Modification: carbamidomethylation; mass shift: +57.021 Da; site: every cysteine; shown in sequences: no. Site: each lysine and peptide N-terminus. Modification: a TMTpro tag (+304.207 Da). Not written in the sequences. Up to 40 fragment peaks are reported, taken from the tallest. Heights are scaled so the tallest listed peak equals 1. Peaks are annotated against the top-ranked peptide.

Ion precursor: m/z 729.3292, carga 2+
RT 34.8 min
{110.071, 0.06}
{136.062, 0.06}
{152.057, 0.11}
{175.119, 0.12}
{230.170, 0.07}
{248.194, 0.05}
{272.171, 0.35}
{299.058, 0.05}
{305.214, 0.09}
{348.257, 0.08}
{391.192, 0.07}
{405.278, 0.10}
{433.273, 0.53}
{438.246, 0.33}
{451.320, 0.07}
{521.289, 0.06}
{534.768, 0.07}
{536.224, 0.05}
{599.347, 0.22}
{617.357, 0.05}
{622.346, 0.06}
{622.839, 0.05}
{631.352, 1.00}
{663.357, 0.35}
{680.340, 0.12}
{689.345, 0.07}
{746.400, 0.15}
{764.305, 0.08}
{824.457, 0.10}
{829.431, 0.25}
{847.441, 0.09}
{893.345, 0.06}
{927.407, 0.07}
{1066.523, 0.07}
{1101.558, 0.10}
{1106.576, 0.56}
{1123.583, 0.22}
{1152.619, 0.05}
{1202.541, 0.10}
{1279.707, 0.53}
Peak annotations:
y1 +R 175.119
y2 +P 272.171
y4 +PS[Phospho] 536.224
b1 +Q 433.273
y4-98 438.246
y6-98 663.357
y8-98 927.407
b3-98 599.347
b5-98 824.457
a1 405.278
precursor-98^2 680.340
cleaved tag 305.214
ID: QPS[Phospho]PQPS[Phospho]PR 0.99
Mods: phosphorylation on S3 and phosphorylation on S7 | Chemical formula: C50[13C]7H95N15[15N]2O23P2 | Error: +0.1 ppm | Intensity explained: 36% | Bond coverage: 4 of 8 | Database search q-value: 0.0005 | Source protein: Serine/arginine repetitive matrix protein 2 (Srrm2, Q8BTI8) | Protein's organism: Mus musculus | Residues whose order the peaks leave open: P2-Q5, P6-S7

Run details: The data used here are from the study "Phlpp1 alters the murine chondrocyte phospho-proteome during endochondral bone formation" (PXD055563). The sample material stems from Mus musculus. Recorded for this sample: material: chondrocytes; extract: phosphopeptide enriched (Fe-NTA); fraction: 03. Enzymatic digestion was performed using trypsin. MS/MS acquired on Orbitrap Fusion Lumos.